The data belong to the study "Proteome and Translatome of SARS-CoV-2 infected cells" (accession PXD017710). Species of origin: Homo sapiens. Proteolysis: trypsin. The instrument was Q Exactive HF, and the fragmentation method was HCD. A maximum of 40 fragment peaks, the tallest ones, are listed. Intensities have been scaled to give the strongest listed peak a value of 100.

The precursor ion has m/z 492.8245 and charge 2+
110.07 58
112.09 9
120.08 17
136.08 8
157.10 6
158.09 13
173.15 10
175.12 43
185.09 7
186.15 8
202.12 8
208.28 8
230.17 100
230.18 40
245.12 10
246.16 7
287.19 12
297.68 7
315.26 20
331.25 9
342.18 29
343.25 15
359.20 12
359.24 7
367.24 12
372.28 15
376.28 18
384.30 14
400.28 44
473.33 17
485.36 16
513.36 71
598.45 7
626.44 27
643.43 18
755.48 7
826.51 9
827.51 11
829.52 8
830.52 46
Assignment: [TMT6plex]-GLLLPSR
Match confidence: 90%
Modifications: a TMT 6/10/11-plex tag on the N-terminus | Elemental formula: C42[13C]4H82N11[15N]O11 | Calculated monoisotopic mass: 983.6331 Da | Precursor mass error: +1.4 ppm | Bonds covered: 5 of 6 | Protein match: Tubulin-specific chaperone D (TBCD, Q9BTW9) | Neutral mass: 983.634 Da | Order not shown by the fragments: P5-S6
Interpreted peaks:
175.12	y1
359.20	y3
287.19	b1
400.28	b2
513.36	b3
626.44	b4
158.09	y1-NH3
245.12	y2-NH3
342.18	y3-NH3
372.28	a2
485.36	a3
598.45	a4
112.09	imm(R-NH3)
230.17	cleaved tag